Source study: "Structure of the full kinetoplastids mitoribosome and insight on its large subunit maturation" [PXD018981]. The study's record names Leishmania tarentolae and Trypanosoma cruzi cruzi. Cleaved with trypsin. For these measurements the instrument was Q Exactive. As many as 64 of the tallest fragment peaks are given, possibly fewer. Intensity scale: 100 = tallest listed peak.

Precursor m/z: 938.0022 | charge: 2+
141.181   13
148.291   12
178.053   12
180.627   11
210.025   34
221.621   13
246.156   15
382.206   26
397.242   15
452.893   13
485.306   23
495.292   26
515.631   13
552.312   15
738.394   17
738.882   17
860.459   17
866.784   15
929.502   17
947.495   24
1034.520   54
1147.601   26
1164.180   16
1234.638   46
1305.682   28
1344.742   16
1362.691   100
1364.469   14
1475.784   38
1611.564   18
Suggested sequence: GLGTALGASLSSTANKAEAR
Estimated confidence: highly likely, 90%
PTMs: none
Calculated monoisotopic mass: 1873.9858 Da
Precursor error: +2.2 ppm
Cleavages seen: 9 of 19
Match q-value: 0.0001
Precursor neutral mass: 1873.990 Da
Order not fixed by the main ion series: G1-A5, T13-E18, A19-R20
Ion assignments: 246.156 [y2] | 860.459 [y8] | 947.495 [y9] | 1034.520 [y10] | 1147.601 [y11] | 1234.638 [y12] | 1305.682 [y13] | 1362.691 [y14] | 1475.784 [y15] | 738.394 [y15^2] | 382.206 [b5-H2O] | 495.292 [b6-H2O] | 552.312 [b7-H2O]